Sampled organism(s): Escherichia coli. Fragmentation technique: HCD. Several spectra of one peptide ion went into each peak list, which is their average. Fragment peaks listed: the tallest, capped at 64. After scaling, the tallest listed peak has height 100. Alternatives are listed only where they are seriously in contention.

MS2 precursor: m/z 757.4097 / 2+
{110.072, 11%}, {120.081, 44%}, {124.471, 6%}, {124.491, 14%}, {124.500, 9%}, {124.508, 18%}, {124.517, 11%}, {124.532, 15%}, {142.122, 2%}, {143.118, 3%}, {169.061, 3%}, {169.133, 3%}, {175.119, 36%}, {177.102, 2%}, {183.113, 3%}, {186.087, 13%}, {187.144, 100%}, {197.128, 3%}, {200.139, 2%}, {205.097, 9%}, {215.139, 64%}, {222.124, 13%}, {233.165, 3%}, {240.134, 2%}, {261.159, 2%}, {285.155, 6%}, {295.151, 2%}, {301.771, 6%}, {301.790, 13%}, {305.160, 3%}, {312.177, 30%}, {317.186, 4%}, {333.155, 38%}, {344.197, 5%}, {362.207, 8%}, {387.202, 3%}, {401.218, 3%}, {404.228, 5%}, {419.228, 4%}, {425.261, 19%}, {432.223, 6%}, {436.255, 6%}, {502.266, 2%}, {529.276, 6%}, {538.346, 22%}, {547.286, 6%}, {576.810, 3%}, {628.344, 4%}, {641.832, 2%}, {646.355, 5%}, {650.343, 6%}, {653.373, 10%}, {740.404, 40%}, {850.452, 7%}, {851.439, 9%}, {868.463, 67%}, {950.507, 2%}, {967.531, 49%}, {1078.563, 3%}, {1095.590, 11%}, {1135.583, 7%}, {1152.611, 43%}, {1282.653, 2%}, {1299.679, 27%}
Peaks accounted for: 175.12 is y1, 312.18 is y2, 425.26 is y3, 538.35 is y4, 653.37 is y5, 740.40 is y6, 868.46 is y7, 967.53 is y8, 1095.59 is y9, 1152.61 is y10, 576.81 is y10++, 1299.68 is y11, 650.34 is y11++, 215.14 is b2, 362.21 is b3, 419.23 is b4, 547.29 is b5, 646.36 is b6, 295.15 is y2-NH3, 850.45 is y7-H2O, 851.44 is y7-NH3, 950.51 is y8-NH3, 1078.56 is y9-NH3, 1135.58 is y10-NH3, 1282.65 is y11-NH3, 641.83 is y11-NH3++, 197.13 is b2-H2O, 344.20 is b3-H2O, 401.22 is b4-H2O, 529.28 is b5-H2O, 628.34 is b6-H2O, 187.14 is a2, 177.10 is int FG-CO, 186.09 is int GQ, 205.10 is int FG, 233.17 is int LF-CO, 261.16 is int LF, 285.16 is int GQV, 333.16 is int FGQ, 432.22 is int FGQV, 110.07 is immonium H, 120.08 is immonium F
Proposed peptides:
1) TLFGQVQSDIIHR, probability 99%
Modifications: none
Share of listed intensity explained: 84%
Cleavages seen: 11 of 12
Stretches of unproven order: T1-L2